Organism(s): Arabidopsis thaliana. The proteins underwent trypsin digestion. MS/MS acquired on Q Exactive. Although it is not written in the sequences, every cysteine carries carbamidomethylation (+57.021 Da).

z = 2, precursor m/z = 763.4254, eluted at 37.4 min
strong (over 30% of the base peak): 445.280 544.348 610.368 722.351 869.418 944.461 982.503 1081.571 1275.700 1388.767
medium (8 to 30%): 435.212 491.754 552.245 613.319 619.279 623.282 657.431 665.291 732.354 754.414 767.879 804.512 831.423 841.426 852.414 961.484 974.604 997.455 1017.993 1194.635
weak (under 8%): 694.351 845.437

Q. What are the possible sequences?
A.
1) HLDADAVFIVLQGK (confident, 99%)

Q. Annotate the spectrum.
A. b8^2 (435.212) | y4 (445.280) | b9^2 (491.754) | y5 (544.348) | b5 (552.245) | b6 (623.282) | y6 (657.431) | a7 (694.351) | b7 (722.351) | parent-H2O^2 (754.414) | a8 (841.426) | b8 (869.418) | y9 (974.604) | b9 (982.503) | b10 (1081.571) | y12 (1275.700) | y13 (1388.767)

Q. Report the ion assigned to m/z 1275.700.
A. m/z 1275.700 is identified as y12, representing the last 12 residues (DADAVFIVLQGK), charge 1+.